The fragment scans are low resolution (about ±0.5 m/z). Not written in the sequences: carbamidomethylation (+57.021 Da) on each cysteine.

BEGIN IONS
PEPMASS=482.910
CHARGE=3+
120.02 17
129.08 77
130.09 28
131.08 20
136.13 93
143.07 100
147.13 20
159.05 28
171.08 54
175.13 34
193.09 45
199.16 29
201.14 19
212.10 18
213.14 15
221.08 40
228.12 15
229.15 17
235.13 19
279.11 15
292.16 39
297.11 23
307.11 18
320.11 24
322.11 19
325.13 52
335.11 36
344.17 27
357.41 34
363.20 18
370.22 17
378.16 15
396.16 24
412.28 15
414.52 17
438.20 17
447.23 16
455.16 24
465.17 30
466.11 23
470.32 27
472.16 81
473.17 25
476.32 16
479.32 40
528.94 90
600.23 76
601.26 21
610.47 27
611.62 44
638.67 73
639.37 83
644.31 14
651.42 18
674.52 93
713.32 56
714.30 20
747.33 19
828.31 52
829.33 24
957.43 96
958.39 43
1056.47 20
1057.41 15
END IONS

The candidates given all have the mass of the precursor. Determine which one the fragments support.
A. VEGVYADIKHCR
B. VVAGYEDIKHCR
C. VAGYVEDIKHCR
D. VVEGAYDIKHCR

C

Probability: 99%
Peak identities: [(136.13, "Imm-Y"), (143.07, "a2"), (171.08, "b2"), (175.13, "y1"), (228.12, "b3"), (320.11, "y7³⁺"), (335.11, "y2"), (357.41, "y5²⁺"), (363.20, "a4"), (455.16, "y3-NH3"), (470.32, "y7-H2O²⁺"), (472.16, "y3"), (473.17, "y3 isotope"), (479.32, "y7²⁺"), (528.94, "y8²⁺"), (600.23, "y4"), (601.26, "y4 isotope"), (610.47, "y9²⁺"), (638.67, "y10²⁺"), (674.52, "y11²⁺"), (713.32, "y5"), (714.30, "y5 isotope"), (828.31, "y6"), (829.33, "y6 isotope"), (957.43, "y7"), (958.39, "y7 isotope"), (1056.47, "y8"), (1057.41, "y8 isotope")]